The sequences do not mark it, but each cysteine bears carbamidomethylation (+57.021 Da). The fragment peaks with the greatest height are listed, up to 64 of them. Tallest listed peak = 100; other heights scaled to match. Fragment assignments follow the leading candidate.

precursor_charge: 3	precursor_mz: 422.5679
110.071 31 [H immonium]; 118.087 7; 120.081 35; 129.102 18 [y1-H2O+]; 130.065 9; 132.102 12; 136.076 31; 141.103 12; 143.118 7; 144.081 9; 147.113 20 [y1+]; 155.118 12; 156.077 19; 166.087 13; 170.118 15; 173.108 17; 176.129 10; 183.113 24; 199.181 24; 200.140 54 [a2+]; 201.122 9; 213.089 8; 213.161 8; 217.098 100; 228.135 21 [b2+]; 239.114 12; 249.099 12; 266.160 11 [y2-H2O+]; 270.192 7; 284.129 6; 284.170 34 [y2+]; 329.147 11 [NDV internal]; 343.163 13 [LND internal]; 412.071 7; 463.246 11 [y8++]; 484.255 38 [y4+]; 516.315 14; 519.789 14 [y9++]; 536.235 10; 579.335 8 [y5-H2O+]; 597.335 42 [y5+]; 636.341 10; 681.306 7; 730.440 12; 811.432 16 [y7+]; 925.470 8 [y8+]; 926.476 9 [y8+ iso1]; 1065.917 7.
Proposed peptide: NILNDVLAEHK, probability 0.99
Mods: none
Elemental formula: C55H92N16O18
Precursor error: +3.4 ppm
Intensity explained: 42%
Bond coverage: 7 of 10
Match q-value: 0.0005
Source protein: 4-aminobutyrate aminotransferase, mitochondrial isoform X1 (abat, A0AC58IH31)
Taxon: Danio rerio
Residues whose order the peaks leave open: N1-I2, D5-V6, A8-E9

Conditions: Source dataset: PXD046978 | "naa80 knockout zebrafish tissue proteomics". Sample: Danio rerio. Sample conditions: material: gut; genotype: wild type. Enzymatic digestion was performed using trypsin. For these measurements the instrument was Orbitrap Exploris 480 and fragmentation was done by HCD.